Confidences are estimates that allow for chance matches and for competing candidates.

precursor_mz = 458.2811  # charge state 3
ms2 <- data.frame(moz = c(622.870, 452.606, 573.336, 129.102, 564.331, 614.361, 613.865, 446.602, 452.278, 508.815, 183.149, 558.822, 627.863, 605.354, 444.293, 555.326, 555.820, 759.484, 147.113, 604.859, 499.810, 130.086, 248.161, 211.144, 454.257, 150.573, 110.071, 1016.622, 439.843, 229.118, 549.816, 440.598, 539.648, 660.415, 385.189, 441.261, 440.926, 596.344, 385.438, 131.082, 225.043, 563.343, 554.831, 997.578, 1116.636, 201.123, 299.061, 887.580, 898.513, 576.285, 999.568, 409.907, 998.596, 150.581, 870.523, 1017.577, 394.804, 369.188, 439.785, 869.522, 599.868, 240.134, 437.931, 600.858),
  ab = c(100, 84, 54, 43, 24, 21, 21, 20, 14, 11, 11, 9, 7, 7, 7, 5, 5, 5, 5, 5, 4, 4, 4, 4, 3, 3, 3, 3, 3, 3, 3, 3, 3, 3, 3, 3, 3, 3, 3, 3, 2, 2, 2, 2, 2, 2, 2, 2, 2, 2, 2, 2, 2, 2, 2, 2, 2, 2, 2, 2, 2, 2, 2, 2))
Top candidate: KVEEKVRKQTK
Probability correct: 99%
Explained intensity: 77% | Bond coverage: 9 of 10 | From protein: Trifunctional enzyme subunit alpha, mitochondrial (HADHA, P40939) | Location: 285-295 | Species: Homo sapiens
Fragment ions:
- 129.102: y1-H2O
- 130.086: y1-NH3
- 147.113: y1
- 201.123: VE-CO internal
- 211.144: b2-NH3
- 229.118: VE internal
- 248.161: y2
- 444.293: y7²⁺
- 452.278: prec-H2O³⁺
- 452.606: prec-NH3³⁺
- 499.810: y8-H2O²⁺
- 508.815: y8²⁺
- 554.831: b9-NH3²⁺
- 563.343: b9²⁺
- 564.331: y9-H2O²⁺
- 573.336: y9²⁺
- 596.344: b5-H2O
- 604.859: b10-H2O²⁺
- 605.354: b10-NH3²⁺
- 613.865: b10²⁺
- 614.361: b10²⁺ iso1
- 622.870: y10²⁺
- 660.415: y5
- 759.484: y6
- 869.522: b7
- 870.523: b7 iso1
- 887.580: y7
- 1016.622: y8

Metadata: Sample origin: Homo sapiens. Recorded for this sample: extract: HLA-I bound peptides (immunoprecipitation). Enzyme: none (no digestion step). Instrument and fragmentation method: Orbitrap Fusion Lumos, HCD.